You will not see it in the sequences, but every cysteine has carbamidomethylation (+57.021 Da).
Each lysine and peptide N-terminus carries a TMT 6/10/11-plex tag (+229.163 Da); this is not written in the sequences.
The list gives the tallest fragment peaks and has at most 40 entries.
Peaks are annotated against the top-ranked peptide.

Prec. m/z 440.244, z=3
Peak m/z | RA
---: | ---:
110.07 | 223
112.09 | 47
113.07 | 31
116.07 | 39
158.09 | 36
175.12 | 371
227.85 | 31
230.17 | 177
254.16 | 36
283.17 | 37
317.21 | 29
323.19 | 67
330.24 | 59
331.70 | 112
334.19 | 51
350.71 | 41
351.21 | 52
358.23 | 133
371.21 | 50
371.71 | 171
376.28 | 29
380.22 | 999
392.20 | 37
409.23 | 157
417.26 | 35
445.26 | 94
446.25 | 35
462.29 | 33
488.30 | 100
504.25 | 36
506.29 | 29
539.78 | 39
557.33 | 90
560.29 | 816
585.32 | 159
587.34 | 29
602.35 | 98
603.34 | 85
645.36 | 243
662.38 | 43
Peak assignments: 175.12 -> y1 | 409.23 -> y3 | 662.38 -> y5 | 331.70 -> y5^2+ | 380.22 -> y6^2+ | 358.23 -> b1 | 445.26 -> b2 | 560.29 -> b3 | 158.09 -> y1-NH3 | 392.20 -> y3-NH3 | 645.36 -> y5-NH3 | 323.19 -> y5-NH3^2+ | 371.71 -> y6-NH3^2+ | 330.24 -> a1 | 417.26 -> a2 | 254.16 -> internal-PR | 351.21 -> internal-PPR | 585.32 -> internal-PPRPH | 110.07 -> immonium H | 112.09 -> immonium R-NH3 | 230.17 -> intact tag
Leading candidate: QSDPPRPHR, near certain, 99%
PTMs: only the fixed ones
Elemental formula: C53[13C]4H92N19[15N]O16
Bond coverage: 6 of 8
Protein: Amyloid beta precursor like protein 2 (APLP2, Q06481)
Location: 480-488
Precursor neutral mass: 1317.710 Da
Termini: one end was not made by the enzyme

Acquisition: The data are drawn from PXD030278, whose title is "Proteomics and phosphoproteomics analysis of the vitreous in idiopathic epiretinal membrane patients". Organism: Homo sapiens. Conditions of this sample: material: vitreous humor. The digestion used trypsin. Spectra were acquired by HCD fragmentation; the instrument was Orbitrap Exploris 480.